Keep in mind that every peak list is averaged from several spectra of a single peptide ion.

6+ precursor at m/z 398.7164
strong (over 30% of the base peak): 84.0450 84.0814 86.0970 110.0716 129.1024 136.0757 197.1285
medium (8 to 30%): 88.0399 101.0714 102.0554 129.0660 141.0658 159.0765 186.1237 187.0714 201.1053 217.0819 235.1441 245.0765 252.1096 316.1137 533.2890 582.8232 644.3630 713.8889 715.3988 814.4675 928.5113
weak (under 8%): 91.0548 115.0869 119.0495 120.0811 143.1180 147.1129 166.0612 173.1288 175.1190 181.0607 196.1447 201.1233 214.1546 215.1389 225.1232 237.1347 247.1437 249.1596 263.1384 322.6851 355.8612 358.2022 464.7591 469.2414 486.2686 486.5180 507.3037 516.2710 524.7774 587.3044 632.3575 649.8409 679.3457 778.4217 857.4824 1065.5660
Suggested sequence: ADEIQIYKYVVHNVAHRFGK - 99%
Molecular formula: C110H167N31O29
Calculated monoisotopic mass: 2386.2546 Da
Matched intensity: 79%
Cleavages seen: 12 of 19
Assignments: y1 at 147.1129; y4 at 507.3037; y5 at 644.3630; y5^2 at 322.6851; y6 at 715.3988; y6^2 at 358.2022; y7 at 814.4675; y8 at 928.5113; y8^2 at 464.7591; y9 at 1065.5660; y9^2 at 533.2890; y9^3 at 355.8612; y10^2 at 582.8232; y11^2 at 632.3575; y12^2 at 713.8889; b2 at 187.0714; b3 at 316.1137; y1-H2O at 129.1024; y2-H2O at 186.1237; y9-NH3^2 at 524.7774; a2 at 159.0765; internal-DE-CO at 217.0819; internal-YV-CO at 235.1441; internal-VH at 237.1347; internal-DE at 245.0765; internal-HN at 252.1096; internal-YV at 263.1384; imm. E-H2O at 84.0450; imm. K-NH3 at 84.0814; imm. L/I at 86.0970; imm. D at 88.0399; imm. Q at 101.0714; imm. E at 102.0554; imm. H at 110.0716; imm. F at 120.0811; imm. Y at 136.0757

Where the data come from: Organism: Escherichia coli. The method of fragmentation was HCD.